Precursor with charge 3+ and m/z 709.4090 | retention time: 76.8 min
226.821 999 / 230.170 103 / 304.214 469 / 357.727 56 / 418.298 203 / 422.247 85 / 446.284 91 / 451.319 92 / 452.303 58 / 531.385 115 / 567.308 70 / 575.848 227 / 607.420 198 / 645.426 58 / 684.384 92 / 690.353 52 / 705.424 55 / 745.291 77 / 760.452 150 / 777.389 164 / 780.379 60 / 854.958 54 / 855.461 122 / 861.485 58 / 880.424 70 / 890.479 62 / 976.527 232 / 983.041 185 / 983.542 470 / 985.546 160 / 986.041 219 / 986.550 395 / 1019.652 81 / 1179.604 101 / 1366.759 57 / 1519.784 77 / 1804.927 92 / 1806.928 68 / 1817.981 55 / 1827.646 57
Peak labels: 607.420 [y2 +K[+304.2071]R]; 304.214 [y2^2]; 1019.652 [y6]; 575.848 [y7^2 +M]; 1366.759 [y9 +TD]; 854.958 [y12^2 +LND]; 418.298 [b1 +[+304.2071]-L]; 531.385 [b2 +L]; 645.426 [b3 +N]; 760.452 [b4 +D]; 861.485 [b5 +T]; 976.527 [b6 +D]; 1519.784 [b11]; 705.424 [y3-17]
Leading candidate: [+304.2071]-LLNDTDMAIIDK[+304.2071]R
Certainty: almost certain
Could also be: none in contention
Molecular formula: C80[13C]14H162N20[15N]4O28S
Monoisotopic mass: 2125.2062 Da
Intensity explained: 33%
Precursor neutral mass: 2125.205 Da
Residues the ladder does not order: A8-D11, K12-R13

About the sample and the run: Protease used: trypsin. Note that the instrument was Orbitrap Fusion Lumos.